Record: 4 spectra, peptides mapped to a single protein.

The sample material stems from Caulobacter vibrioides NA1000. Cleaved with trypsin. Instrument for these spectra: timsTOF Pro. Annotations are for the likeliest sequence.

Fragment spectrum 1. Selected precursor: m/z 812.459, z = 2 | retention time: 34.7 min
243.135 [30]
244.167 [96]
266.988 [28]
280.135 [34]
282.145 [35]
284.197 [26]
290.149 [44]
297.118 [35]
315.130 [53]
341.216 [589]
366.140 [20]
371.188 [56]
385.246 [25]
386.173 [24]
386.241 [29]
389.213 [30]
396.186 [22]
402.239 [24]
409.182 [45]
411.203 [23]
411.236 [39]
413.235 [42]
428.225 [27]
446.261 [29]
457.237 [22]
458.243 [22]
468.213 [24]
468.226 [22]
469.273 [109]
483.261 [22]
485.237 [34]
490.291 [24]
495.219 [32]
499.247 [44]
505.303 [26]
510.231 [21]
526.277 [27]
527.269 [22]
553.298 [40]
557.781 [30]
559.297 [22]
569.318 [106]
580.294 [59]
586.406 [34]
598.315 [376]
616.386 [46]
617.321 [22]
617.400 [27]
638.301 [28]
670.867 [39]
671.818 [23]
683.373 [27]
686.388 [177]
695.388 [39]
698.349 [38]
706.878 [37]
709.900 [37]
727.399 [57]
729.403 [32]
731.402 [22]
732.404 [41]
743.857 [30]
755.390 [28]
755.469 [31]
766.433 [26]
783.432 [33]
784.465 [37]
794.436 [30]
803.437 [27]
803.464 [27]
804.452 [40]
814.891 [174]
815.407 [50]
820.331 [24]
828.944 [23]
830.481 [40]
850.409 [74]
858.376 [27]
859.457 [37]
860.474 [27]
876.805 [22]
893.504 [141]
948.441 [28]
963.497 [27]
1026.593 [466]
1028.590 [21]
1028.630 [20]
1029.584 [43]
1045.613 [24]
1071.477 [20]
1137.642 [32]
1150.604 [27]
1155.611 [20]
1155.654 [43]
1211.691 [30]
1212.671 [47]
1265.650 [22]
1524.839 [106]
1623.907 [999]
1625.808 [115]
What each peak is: 1623.907 (parent) | 341.216 (y3) | 1026.593 (y9) | 598.315 (b6) | 686.388 (internal-PVVDFK) | 893.504 (b9) | 569.318 (y10-17^2) | 1524.839 (y14) | 244.167 (y2) | 727.399 (y13^2) | 371.188 (internal-ALEG) | 315.130 (internal-EGQ) | 616.386 (y5) | 413.235 (b4) | 830.481 (y7) | 670.867 (y12^2) | 297.118 (internal-EGQ-18) | 1137.642 (y10-17) | 794.436 (b8) | 1211.691 (y11) | 803.464 (parent-18^2) | 284.197 (b3) | 385.246 (a4) | 731.402 (y6) | 1155.611 (b11)
ID: VALEGQPVVDFKPPK - 99%

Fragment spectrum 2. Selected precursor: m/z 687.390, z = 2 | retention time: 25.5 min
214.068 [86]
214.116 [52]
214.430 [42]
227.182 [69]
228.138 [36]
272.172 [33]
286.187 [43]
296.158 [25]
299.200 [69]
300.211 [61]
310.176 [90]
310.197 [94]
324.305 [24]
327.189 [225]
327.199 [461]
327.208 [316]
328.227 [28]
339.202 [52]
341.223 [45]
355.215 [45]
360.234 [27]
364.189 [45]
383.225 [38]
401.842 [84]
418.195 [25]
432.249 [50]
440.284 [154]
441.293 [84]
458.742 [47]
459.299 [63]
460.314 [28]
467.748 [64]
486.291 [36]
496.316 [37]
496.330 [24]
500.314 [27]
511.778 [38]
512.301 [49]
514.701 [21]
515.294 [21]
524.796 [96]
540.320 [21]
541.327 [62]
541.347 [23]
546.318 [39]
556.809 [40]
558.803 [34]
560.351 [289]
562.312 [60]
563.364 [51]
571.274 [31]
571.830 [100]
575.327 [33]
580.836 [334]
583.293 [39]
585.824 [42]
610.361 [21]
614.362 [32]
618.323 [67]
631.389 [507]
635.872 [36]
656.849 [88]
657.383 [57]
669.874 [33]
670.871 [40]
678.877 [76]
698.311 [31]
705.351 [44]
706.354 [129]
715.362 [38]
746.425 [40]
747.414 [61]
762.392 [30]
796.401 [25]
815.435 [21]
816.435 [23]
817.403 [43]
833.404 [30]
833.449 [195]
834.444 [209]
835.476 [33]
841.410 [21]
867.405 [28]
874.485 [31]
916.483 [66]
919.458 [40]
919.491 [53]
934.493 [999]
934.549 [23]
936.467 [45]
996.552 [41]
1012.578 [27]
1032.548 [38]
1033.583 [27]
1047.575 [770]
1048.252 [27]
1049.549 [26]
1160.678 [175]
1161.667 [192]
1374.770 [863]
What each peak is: 934.493 (y9) | 1047.575 (y10) | 631.389 (y6) | 327.199 (b3) | 580.836 (y11^2) | 560.351 (y5) | 833.449 (y8) | 1160.678 (y11) | 440.284 (b4) | 571.830 (y11-18^2) | 310.176 (b3-17) | 441.293 (y4-18) | 678.877 (parent-17^2) | 916.483 (y9-18) | 467.748 (y9^2) | 459.299 (y4) | 541.327 (b5) | 214.116 (b2) | 458.742 (y9-18^2) | 286.187 (y2-17) | 996.552 (b10-18) | 746.425 (y7) | 614.362 (y6-17) | 360.234 (y3) | 816.435 (y8-17) | 610.361 (b6-18) | 815.435 (y8-18) | 515.294 (y10-18^2)
ID: NVLLTSDATVGRK - 99%

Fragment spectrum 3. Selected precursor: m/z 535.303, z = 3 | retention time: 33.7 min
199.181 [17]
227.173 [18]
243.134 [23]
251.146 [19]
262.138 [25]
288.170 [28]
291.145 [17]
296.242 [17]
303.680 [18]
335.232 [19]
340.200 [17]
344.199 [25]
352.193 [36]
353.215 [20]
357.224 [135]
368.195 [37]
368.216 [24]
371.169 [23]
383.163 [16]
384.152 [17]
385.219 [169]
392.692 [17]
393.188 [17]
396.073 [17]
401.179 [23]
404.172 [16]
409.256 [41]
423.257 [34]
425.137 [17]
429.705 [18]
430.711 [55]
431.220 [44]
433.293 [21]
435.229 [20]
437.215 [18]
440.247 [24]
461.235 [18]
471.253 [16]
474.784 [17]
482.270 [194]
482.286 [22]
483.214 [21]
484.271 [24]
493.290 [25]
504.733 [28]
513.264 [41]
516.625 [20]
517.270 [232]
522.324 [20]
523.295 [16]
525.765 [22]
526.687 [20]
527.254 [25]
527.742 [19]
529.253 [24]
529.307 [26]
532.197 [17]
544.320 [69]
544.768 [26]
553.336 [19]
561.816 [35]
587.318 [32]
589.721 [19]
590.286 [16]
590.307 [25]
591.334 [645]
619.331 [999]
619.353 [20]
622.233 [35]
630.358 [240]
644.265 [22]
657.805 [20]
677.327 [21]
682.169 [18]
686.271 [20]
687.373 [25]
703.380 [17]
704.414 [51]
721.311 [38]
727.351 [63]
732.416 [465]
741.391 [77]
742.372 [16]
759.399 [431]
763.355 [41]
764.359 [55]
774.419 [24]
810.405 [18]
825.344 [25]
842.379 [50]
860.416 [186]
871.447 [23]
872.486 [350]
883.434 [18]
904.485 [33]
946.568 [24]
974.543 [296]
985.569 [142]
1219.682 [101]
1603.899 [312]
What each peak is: 619.331 (b5) | 591.334 (a5) | 732.416 (b6) | 759.399 (y6) | 872.486 (y7) | 1603.899 (parent) | 974.543 (b8) | 630.358 (y5) | 517.270 (y4) | 482.270 (b4) | 385.219 (b3) | 985.569 (y8) | 357.224 (a3) | 1219.682 (y10) | 741.391 (y6-18) | 544.320 (b9^2) | 368.195 (b3-17) | 561.816 (y9^2) | 423.257 (b7^2) | 493.290 (y8^2) | 401.179 (y3-17) | 243.134 (internal-IE) | 742.372 (y6-17)
ID: RVEPHLIELVQDR - 99%

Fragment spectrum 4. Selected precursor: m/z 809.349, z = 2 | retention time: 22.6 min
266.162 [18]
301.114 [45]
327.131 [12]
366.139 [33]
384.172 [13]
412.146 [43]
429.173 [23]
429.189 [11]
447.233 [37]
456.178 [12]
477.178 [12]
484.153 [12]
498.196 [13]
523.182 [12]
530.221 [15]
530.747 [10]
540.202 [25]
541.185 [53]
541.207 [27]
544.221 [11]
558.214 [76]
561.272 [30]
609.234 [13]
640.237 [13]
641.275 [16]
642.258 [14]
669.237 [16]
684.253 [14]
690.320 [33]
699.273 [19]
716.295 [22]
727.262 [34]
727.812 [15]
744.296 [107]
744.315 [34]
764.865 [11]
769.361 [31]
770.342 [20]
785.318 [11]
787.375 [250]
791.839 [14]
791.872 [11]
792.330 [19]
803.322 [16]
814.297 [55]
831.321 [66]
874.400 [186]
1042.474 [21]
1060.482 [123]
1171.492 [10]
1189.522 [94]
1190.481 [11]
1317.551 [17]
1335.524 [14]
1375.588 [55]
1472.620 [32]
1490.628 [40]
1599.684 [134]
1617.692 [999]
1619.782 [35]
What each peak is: 1617.692 (parent) | 787.375 (y6) | 874.400 (y7) | 1060.482 (y8) | 744.296 (b7) | 1189.522 (y9) | 558.214 (b6) | 831.321 (b8) | 814.297 (b8-17) | 1375.588 (y11) | 541.185 (b6-17) | 301.114 (internal-NGE) | 412.146 (b5-17) | 447.233 (y3) | 727.262 (b7-17) | 690.320 (y5) | 1472.620 (y12-17) | 769.361 (y6-18) | 561.272 (y4) | 540.202 (b6-18) | 429.173 (b5) | 716.295 (a7) | 1042.474 (y8-18) | 770.342 (y6-17) | 266.162 (y2-18) | 530.221 (a6) | 429.189 (y7-17^2) | 530.747 (y8^2)
ID: GANGEEWSPENYHK - 99%

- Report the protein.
  Penicillin-binding protein 1A (pbpY, A0A0H3C958).

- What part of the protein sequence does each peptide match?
  NVLLTSDATVGRK (137-149), GANGEEWSPENYHK (487-500), RVEPHLIELVQDR (576-588), VALEGQPVVDFKPPK (711-725).

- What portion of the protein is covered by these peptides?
  covered=55; length=789 residues; coverage=7%